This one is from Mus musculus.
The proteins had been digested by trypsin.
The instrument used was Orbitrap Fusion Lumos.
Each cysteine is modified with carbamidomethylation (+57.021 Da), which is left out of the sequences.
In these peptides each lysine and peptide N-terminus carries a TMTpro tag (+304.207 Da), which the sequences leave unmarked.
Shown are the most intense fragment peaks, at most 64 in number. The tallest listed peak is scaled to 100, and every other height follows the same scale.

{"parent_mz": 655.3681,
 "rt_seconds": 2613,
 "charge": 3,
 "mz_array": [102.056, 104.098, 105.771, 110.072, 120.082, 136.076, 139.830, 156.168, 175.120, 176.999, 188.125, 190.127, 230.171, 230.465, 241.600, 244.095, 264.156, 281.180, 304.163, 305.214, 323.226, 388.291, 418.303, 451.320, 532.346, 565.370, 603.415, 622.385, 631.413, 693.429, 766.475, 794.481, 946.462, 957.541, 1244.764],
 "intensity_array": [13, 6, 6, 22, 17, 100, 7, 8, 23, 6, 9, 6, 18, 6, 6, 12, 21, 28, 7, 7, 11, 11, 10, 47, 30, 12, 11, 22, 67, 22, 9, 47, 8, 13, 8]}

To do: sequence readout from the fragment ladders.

The neutral mass is 1963.082 Da for the 3+ precursor at m/z 655.3681.

y series, reading in from the C-terminus, initial value water plus a proton (19.018):
y1 451.320: +432.302 = K(+304.21)
y2 565.370: +114.050 = N
y3 622.385: +57.015 = G
y4 693.429: +71.044 = A
Last y -> MH+ (whole peptide): 1270.66 = an unresolved gap

From a start of one proton (1.007), the b ions read from the N-terminal end:
b1 418.303: +417.296 = L/I with the terminal +304.21
b2 532.346: +114.043 = N
b3 631.413: +99.067 = V
b4 794.481: +163.068 = Y
b5 957.541: +163.060 = Y

Given the precursor mass, the b ion at 957.541 and the y ion at 693.429 break bonds that are 314.13 apart: perhaps Q + W (order unknown)

Reading, N- to C-terminus: LNVYY[314.13]AGNK (unresolved stretches are given as masses). Read L as L or I.

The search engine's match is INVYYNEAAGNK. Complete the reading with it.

NEA weighs 314.123, for the gap of 314.13.
Whole peptide: calculated 1963.066 Da, measured 1963.082.

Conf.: firm, 99%
Peak assignments: y1 +K 451.320, y2 +N 565.370, y3 +G 622.385, y4 +A 693.429, b1 +I 418.303, b2 +N 532.346, b3 +V 631.413, b4 +Y 794.481, b5 +Y 957.541, a3 603.415, int. NE 244.095, imm. E 102.056, imm. Y 136.076, whole tag 305.214